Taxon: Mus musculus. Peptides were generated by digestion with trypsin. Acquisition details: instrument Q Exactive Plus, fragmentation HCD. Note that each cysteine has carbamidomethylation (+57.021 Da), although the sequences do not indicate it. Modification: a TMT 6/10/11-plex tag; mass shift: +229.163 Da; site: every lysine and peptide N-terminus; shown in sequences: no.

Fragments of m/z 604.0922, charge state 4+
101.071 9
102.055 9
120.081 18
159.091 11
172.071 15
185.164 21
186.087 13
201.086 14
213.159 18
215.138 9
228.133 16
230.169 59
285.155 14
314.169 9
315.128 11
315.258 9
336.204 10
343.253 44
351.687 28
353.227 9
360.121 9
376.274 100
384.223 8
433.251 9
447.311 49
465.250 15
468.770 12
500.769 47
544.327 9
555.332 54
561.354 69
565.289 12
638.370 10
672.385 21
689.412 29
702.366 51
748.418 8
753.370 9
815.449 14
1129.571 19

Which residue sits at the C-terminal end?
K, that is, lysine.

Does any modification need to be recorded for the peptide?
Yes, list oxidation on M4.

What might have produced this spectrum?
LPDM[Oxidation]LNAEIVLGNVQNAK
Match confidence: confident

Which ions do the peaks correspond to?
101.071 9 imm. Q
102.055 9 imm. E
120.081 18 ?
159.091 11 ?
172.071 15 GN internal
185.164 21 IV-28 internal
186.087 13 NA internal
201.086 14 AE internal
213.159 18 IV internal
215.138 9 ?
228.133 16 LN internal
230.169 59 whole tag
285.155 14 LGN internal
314.169 9 AEI internal
315.128 11 NAE internal
315.258 9 a1
336.204 10 ?
343.253 44 b1
351.687 28 ?
353.227 9 ?
360.121 9 PDM[Oxidation] internal
376.274 100 y1
384.223 8 VLGN internal
433.251 9 ?
447.311 49 y2
465.250 15 ?
468.770 12 ?
500.769 47 ?
544.327 9 y3-17
555.332 54 b3
561.354 69 y3
565.289 12 ?
638.370 10 b4-64
672.385 21 y4-17
689.412 29 y4
702.366 51 b4
748.418 8 ?
753.370 9 ?
815.449 14 b5
1129.571 19 b8

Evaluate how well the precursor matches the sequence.
Computed m/z 604.0936, giving -2.3 ppm error.